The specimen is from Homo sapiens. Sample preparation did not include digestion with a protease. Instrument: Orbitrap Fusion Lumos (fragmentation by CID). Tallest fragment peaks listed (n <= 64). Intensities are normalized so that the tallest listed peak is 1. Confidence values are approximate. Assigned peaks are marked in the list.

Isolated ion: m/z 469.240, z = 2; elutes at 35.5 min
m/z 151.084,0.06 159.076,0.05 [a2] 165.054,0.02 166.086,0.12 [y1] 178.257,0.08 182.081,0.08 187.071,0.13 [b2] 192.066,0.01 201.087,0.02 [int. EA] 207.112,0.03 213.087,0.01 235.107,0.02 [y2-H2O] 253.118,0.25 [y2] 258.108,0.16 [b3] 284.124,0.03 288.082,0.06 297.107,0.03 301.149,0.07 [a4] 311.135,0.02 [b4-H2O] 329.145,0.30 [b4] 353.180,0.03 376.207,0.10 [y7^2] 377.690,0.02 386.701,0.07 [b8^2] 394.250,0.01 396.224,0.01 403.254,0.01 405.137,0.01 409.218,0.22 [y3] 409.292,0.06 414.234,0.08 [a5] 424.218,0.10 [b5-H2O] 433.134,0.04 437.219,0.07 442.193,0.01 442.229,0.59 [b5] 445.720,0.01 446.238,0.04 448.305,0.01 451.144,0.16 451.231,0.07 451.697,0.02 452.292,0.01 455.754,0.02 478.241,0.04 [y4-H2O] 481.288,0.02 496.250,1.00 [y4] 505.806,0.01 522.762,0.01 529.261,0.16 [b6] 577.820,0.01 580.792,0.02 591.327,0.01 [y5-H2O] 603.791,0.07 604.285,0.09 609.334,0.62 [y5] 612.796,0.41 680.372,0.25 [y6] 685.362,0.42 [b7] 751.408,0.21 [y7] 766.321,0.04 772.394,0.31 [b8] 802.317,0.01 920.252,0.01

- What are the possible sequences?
  * GEAAISRSF	0.99

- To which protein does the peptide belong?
  PDZ and LIM domain protein 2 (PDLIM2, Q96JY6), residues 147 to 155.